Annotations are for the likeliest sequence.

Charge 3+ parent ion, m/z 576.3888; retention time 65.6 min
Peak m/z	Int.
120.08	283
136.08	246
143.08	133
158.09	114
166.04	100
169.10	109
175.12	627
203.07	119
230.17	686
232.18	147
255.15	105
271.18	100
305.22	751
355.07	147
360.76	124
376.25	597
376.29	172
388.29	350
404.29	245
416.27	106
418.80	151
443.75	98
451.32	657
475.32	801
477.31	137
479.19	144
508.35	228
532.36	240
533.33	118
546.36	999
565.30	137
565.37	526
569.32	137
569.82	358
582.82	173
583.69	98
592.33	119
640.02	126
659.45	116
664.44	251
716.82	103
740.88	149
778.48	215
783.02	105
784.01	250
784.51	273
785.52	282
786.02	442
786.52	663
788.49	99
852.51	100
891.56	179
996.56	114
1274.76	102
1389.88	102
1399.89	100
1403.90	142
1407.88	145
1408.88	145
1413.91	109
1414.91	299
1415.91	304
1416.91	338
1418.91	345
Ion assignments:
tag ion 305.22
y1 451.32
y3 565.37
y4 664.44
b1 404.29
b4^2 532.36
y2 508.35
y5 778.48
y6 891.56
a1 376.29
b2^2 418.80
Possible peptides:
- (tmtpro)-VK(tmtpro)LNVGGK(tmtpro) 99%
Modified residues: a TMTpro tag on the N-terminus, a TMTpro tag on K2 and a TMTpro tag on K8 | Elemental formula: C60[13C]21H142N14[15N]6O19 | Monoisotopic mass: 1726.1287 Da | Error: +9.2 ppm | Bonds covered: 7 of 7 | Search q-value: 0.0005 | Protein match: Gasdermin-E (Gsdme, Q9Z2D3) | Location: 99-106 | Precursor neutral mass: 1726.145 Da | Residues the ladder does not order: none

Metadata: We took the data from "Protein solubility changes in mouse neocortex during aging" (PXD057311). The biological material was derived from Mus musculus. The sample: run type: fraction series; material: neocortex; fraction: basic pH fraction 42. Protein digestion was performed with trypsin. Recorded with HCD fragmentation (instrument: Orbitrap Exploris 480).